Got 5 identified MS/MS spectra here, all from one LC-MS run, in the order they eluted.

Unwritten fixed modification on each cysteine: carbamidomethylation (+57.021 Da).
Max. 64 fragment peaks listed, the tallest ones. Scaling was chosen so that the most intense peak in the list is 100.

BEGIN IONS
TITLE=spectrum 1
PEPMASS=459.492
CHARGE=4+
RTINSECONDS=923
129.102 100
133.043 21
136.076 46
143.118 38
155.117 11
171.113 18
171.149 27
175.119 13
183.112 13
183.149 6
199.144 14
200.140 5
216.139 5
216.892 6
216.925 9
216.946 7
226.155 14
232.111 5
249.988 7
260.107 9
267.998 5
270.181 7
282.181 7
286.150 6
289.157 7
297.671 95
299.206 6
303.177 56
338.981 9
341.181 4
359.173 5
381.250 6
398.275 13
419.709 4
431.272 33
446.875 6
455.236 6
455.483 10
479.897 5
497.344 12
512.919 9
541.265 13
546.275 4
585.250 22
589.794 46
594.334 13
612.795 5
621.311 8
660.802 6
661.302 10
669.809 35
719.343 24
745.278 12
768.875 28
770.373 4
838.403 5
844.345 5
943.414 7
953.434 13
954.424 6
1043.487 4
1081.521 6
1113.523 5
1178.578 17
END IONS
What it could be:
- KAVVVCPKDEDYKQR (confident)
Calculated monoisotopic mass: 1833.9407 Da | Protein's organism: Homo sapiens | Observed mass: 1833.939 Da
Explained peaks:
175.119 → y1+
303.177 → y2+
431.272 → y3+
216.139 → y3++
594.334 → y4+
297.671 → y4++
838.403 → y6+
419.709 → y6++
953.434 → y7+
1081.521 → y8+
541.265 → y8++
1178.578 → y9+
589.794 → y9++
669.809 → y10++
446.875 → y10+++
719.343 → y11++
479.897 → y11+++
768.875 → y12++
512.919 → y12+++
200.140 → b2+
299.206 → b3+
398.275 → b4+
497.344 → b5+
621.311 → b11++
286.150 → y2-NH3+
289.157 → y4-NH3++
660.802 → y10-H2O++
661.302 → y10-NH3++
183.112 → b2-NH3+
282.181 → b3-NH3+
381.250 → b4-NH3+
612.795 → b11-NH3++
455.236 → parent-NH3++++
143.118 → internal AV-CO
171.113 → internal AV
171.149 → internal VV-CO
199.144 → internal VV
226.155 → internal PK
232.111 → internal VC-CO
260.107 → internal VC
270.181 → internal AVV
341.181 → internal PKD
359.173 → internal VVC
585.250 → internal PKDED
133.043 → imm. C(cam)
136.076 → imm. Y
455.483 → parent-NH3++++ M+1

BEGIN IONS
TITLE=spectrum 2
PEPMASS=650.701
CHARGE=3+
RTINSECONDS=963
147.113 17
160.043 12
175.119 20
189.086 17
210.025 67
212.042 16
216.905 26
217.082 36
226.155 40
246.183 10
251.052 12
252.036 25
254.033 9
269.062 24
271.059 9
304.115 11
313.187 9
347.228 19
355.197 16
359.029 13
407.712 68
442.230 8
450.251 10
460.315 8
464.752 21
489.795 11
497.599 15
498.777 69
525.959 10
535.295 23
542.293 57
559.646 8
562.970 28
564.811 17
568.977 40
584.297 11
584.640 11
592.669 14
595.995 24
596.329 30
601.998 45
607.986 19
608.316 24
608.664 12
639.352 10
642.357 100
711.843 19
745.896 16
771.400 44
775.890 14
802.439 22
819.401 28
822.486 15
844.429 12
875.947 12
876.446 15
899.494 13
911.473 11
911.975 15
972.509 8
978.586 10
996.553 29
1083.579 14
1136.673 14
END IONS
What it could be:
- RAVSREDSVKPGAHLTVK (probable)
Calculated monoisotopic mass: 1949.0807 Da | Protein's organism: Homo sapiens | Observed mass: 1949.081 Da
Explained peaks:
147.113 → y1+
246.183 → y2+
347.228 → y3+
460.315 → y4+
822.486 → y8+
1136.673 → y11+
407.712 → b7++
564.811 → b10++
745.896 → b14++
802.439 → b15++
442.230 → b8-H2O++
Another precursor seems to contribute: SESPKEPEQLR, charge 2, m/z 650.33; its peaks: y1+ 175.119, b2+ 217.082, b3+ 304.115, y5+ 642.357, y6+ 771.400, y7+ 899.494, y8+ 996.553, y9+ 1083.579

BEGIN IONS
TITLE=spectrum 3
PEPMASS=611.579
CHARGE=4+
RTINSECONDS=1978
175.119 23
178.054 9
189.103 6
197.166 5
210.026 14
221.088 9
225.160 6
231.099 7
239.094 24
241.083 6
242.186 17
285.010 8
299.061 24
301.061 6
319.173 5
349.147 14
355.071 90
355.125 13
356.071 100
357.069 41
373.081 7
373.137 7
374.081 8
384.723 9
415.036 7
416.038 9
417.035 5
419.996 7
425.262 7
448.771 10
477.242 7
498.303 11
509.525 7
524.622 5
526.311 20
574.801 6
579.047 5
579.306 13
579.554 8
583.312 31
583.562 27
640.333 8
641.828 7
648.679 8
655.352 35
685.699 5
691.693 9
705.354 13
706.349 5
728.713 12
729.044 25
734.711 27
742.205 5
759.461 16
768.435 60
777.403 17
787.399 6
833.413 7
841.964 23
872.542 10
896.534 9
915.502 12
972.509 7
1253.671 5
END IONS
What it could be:
- LKEENFFGPKEEVKLETHIR (confident)
Calculated monoisotopic mass: 2442.2907 Da | Protein's organism: Homo sapiens | Observed mass: 2442.287 Da
Explained peaks:
175.119 → y1+
425.262 → y3+
526.311 → y4+
655.352 → y5+
768.435 → y6+
384.723 → y6++
896.534 → y7+
448.771 → y7++
498.303 → y8++
1253.671 → y10+
841.964 → y14++
915.502 → y15++
972.509 → y16++
648.679 → y16+++
691.693 → y17+++
734.711 → y18+++
777.403 → y19+++
583.312 → y19++++
242.186 → b2+
319.173 → y5-H2O++
225.160 → b2-NH3+
355.125 → internal EEN-H2O
373.137 → internal EEN
583.562 → y19++++ M+1

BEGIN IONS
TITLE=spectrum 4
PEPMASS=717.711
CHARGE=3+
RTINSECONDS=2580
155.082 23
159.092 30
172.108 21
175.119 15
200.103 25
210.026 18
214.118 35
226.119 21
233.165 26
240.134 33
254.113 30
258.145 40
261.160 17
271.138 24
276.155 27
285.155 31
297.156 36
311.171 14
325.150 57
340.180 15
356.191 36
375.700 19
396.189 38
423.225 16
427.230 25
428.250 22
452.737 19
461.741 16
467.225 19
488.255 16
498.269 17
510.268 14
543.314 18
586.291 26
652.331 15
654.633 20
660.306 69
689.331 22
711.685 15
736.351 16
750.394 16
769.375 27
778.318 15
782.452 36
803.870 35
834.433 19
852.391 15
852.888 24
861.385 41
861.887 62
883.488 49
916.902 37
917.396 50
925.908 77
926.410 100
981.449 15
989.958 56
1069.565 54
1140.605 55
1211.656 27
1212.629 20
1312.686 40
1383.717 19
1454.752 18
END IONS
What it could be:
- QAAAAAAAAAATAAWTGTTFTKK (confident)
Calculated monoisotopic mass: 2150.1120 Da | Protein's organism: Homo sapiens | Observed mass: 2150.111 Da
Explained peaks:
782.452 → y7+
883.488 → y8+
1069.565 → y9+
1140.605 → y10+
1211.656 → y11+
1312.686 → y12+
1383.717 → y13+
1454.752 → y14+
834.433 → y17++
200.103 → b2+
271.138 → b3+
254.113 → b3-NH3+
325.150 → b4-NH3+
396.189 → b5-NH3+
467.225 → b6-NH3+
750.394 → b10-H2O+
172.108 → a2+
214.118 → internal AAA
285.155 → internal AAAA
159.092 → imm. W

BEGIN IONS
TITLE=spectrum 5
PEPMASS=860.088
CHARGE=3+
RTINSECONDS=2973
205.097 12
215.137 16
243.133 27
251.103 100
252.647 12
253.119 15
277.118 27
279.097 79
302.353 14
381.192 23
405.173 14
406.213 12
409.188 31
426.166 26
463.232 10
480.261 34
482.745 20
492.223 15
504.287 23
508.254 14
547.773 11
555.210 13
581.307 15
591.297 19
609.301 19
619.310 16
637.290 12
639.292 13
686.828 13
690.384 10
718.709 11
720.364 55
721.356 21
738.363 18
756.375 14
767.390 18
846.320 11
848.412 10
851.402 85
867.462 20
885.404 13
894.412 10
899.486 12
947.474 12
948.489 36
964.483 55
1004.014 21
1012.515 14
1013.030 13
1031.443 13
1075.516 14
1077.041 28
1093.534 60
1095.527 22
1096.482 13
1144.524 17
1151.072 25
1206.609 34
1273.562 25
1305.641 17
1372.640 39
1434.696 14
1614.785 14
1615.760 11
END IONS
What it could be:
- DYFEQYGKIEVIEIMTDRGSGK (confident)
Calculated monoisotopic mass: 2577.2421 Da | Observed mass: 2577.242 Da
Explained peaks:
504.287 → y5+
252.647 → y5++
619.310 → y6+
720.364 → y7+
851.402 → y8+
964.483 → y9+
482.745 → y9++
1093.534 → y10+
1206.609 → y11+
948.489 → y17++
1012.515 → y18++
1077.041 → y19++
767.390 → y20+++
279.097 → b2+
426.166 → b3+
555.210 → b4+
846.320 → b6+
1031.443 → b8+
1144.524 → b9+
1273.562 → b10+
637.290 → b10++
1372.640 → b11+
686.828 → b11++
1614.785 → b13+
947.474 → y9-NH3+
1075.516 → y10-H2O+
1004.014 → y18-NH3++
251.103 → a2+
215.137 → internal IE-CO
243.133 → internal IE
277.118 → internal FE
405.173 → internal FEQ

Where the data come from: Sample organism: Homo sapiens. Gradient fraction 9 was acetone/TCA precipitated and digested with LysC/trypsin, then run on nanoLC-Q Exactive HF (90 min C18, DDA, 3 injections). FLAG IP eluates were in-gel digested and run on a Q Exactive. The peptides result from digestion with trypsin.